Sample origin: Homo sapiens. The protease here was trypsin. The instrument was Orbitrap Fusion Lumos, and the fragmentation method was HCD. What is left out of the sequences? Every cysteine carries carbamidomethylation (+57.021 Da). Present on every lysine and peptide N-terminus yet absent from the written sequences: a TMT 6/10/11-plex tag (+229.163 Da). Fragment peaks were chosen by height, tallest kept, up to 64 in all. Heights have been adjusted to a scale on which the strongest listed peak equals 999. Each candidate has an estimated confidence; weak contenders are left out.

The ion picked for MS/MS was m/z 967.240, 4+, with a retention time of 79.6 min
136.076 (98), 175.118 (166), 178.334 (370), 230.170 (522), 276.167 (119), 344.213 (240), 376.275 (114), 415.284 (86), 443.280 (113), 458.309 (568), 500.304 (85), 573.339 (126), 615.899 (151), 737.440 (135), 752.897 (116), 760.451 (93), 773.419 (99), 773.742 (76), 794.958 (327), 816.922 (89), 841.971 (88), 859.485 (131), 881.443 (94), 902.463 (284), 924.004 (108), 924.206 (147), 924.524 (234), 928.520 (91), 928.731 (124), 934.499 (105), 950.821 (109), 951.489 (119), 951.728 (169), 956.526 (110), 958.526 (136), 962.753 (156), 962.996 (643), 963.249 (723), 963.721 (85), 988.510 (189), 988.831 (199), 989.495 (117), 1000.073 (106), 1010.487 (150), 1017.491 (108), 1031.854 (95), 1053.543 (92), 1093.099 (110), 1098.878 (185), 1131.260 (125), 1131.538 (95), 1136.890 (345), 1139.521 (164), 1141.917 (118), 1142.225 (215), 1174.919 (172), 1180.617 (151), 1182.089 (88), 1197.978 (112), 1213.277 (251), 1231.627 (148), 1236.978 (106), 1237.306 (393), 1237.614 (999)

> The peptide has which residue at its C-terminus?
Arginine (R)

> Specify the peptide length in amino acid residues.
Number of residues: 27.

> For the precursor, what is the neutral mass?
First m/z − 1.00728, then × 4: 3864.931 Da.

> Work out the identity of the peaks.
- y1, 175.118
- y4, 458.309
- y5, 573.339
- y7, 773.419
- y8, 902.463
- y9, 1017.491
- y12++, 816.922
- y13++, 881.443
- y15++, 1010.487
- y17++, 1139.521
- y25+++, 1141.917
- y26+++, 1174.919
- b1, 344.213
- b2, 443.280
- b3, 500.304
- b5, 760.451
- b7++, 615.899
- b9++, 737.440
- b10++, 794.958
- b11++, 859.485
- b12++, 924.004
- b13++, 988.510
- b16++, 1182.089
- b19+++, 988.831
- b20+++, 1031.854
- b23+++, 1136.890
- b17-H2O++, 1237.614
- a2, 415.284
- p-H2O++++, 962.753
- p-NH3++++, 962.996
- tag ion, 230.170
- p-NH3++++ isotope, 963.249

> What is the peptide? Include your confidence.
NVGIFLKNEDEEEEEEEKDEAEDLLGR
Chance of being right: 99%
Other candidates: none